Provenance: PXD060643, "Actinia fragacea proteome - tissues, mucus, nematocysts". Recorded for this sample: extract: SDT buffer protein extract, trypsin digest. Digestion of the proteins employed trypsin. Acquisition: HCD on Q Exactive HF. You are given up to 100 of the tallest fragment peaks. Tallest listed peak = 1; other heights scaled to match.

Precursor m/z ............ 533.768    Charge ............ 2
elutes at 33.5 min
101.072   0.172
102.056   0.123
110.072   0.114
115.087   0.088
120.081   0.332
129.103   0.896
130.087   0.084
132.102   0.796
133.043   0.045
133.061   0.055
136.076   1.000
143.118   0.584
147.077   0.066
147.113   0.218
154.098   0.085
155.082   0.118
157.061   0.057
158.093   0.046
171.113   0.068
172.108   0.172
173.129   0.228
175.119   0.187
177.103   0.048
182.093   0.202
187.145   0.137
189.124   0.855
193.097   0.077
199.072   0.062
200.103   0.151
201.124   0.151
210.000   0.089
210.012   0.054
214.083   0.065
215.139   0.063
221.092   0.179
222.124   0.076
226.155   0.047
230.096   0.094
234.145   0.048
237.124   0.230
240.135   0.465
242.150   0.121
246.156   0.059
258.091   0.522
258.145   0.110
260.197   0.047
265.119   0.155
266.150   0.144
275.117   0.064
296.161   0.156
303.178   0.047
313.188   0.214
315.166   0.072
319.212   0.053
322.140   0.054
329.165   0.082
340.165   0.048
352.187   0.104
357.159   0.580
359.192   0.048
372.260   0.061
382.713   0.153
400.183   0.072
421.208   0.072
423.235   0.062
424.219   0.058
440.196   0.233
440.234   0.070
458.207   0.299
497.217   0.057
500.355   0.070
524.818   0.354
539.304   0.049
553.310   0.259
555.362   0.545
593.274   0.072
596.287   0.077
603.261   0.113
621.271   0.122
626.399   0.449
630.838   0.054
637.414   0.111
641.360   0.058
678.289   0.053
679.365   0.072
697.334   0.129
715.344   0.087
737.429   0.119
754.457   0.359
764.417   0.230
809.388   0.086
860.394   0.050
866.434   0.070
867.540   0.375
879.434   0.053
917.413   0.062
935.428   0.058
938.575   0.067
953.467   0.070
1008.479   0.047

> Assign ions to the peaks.
immonium Y 136.076; y_2 189.124; y_1 132.102; internal PC[Carbamidomethyl]V 357.159; b_2-H2O 240.135; internal PC[Carbamidomethyl]VT 458.207; b_6-H2O 697.334; a_1 102.056; internal PC[Carbamidomethyl]VTY 621.271; b_2 258.145; y_3 352.187; b_6 715.344; y_7 809.388; b_5-H2O 596.287; internal VTYG 421.208; y_2-H2O 171.113; b_8-H2O 917.413; b_8 935.428; b_4-H2O 497.217; internal TYG 322.140; internal PC[Carbamidomethyl]VTYG 678.289; b_7-H2O 860.394; immonium C(cam) 133.043

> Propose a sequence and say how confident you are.
EKPC[Carbamidomethyl]VTYGL (prob. 95%)

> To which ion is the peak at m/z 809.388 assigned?
That peak, m/z 809.388, is y_7: the last 7 residues (PCVTYGL), charge 1+.

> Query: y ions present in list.
y1, y2, y3 and y7.